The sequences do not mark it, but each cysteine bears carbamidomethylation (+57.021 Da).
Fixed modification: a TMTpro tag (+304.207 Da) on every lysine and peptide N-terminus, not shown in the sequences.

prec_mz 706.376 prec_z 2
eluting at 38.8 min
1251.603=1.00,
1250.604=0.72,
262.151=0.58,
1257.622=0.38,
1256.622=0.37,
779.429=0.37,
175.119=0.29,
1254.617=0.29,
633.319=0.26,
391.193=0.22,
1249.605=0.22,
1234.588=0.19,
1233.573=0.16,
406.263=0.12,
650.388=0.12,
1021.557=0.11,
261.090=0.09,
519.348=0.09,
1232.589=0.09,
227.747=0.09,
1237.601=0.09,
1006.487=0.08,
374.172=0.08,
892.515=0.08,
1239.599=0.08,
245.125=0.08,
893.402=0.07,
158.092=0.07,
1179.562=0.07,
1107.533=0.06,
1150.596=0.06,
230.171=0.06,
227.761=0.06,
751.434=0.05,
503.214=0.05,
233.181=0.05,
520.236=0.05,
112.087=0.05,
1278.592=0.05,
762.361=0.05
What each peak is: 112.087 imm(R-NH3), 158.092 y1-NH3, 175.119 y1, 245.125 y2-NH3, 261.090 int(ME), 262.151 y2, 374.172 int(IME), 391.193 y3, 406.263 b1, 503.214 y4-NH3, 519.348 b2, 520.236 y4, 633.319 y5, 650.388 b3, 751.434 a4, 762.361 y6, 779.429 b4, 892.515 b5, 893.402 y7, 1006.487 y8, 1021.557 b6, 1150.596 b7
ID: TIMEIEESR
Reliability: very high
Other contenders: none close
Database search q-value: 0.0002
Source protein: Inhibitor of Bruton tyrosine kinase (IBTK, Q9P2D0)
Protein's organism: Homo sapiens
Precursor neutral mass: 1410.737 Da
Order taken from the database: none

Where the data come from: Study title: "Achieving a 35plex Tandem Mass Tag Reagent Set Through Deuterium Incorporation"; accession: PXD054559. Species: Homo sapiens. Experimental condition: material: cells. The protein sample was treated with trypsin for digestion. Fragmentation = HCD.